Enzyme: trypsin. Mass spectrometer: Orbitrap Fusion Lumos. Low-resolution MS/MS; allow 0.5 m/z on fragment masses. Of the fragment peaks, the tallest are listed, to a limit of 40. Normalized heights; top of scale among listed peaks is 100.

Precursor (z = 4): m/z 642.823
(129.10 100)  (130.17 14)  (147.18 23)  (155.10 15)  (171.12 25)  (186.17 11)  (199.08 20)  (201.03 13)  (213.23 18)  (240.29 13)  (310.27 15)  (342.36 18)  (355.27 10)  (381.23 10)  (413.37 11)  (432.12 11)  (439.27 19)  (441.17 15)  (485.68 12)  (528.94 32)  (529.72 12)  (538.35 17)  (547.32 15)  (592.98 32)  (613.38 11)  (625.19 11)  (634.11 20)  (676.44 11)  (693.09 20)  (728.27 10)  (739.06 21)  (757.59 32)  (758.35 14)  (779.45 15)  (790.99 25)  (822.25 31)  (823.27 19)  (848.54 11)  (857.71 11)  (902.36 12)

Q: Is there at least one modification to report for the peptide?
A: None to report.

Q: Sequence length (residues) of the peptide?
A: Residues: 25.

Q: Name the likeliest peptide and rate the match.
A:
  TPGVGKEDAAEETVKPGPEEGTLEK - 0.99

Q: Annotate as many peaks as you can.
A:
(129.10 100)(y1-18)  (130.17 14)(?)  (147.18 23)(y1)  (155.10 15)(?)  (171.12 25)(a2)  (186.17 11)(?)  (199.08 20)(b2)  (201.03 13)(?)  (213.23 18)(?)  (240.29 13)(?)  (310.27 15)(?)  (342.36 18)(?)  (355.27 10)(b4)  (381.23 10)(?)  (413.37 11)(?)  (432.12 11)(?)  (439.27 19)(?)  (441.17 15)(?)  (485.68 12)(?)  (528.94 32)(?)  (529.72 12)(?)  (538.35 17)(?)  (547.32 15)(y5)  (592.98 32)(b12^2+)  (613.38 11)(?)  (625.19 11)(?)  (634.11 20)(?)  (676.44 11)(y6)  (693.09 20)(y13^2+ or b14^2+)  (728.27 10)(?)  (739.06 21)(y21^3+)  (757.59 32)(y14^2+)  (758.35 14)(?)  (779.45 15)(?)  (790.99 25)(y23^3+)  (822.25 31)(y15^2+)  (823.27 19)(?)  (848.54 11)(?)  (857.71 11)(y16^2+)  (902.36 12)(y8)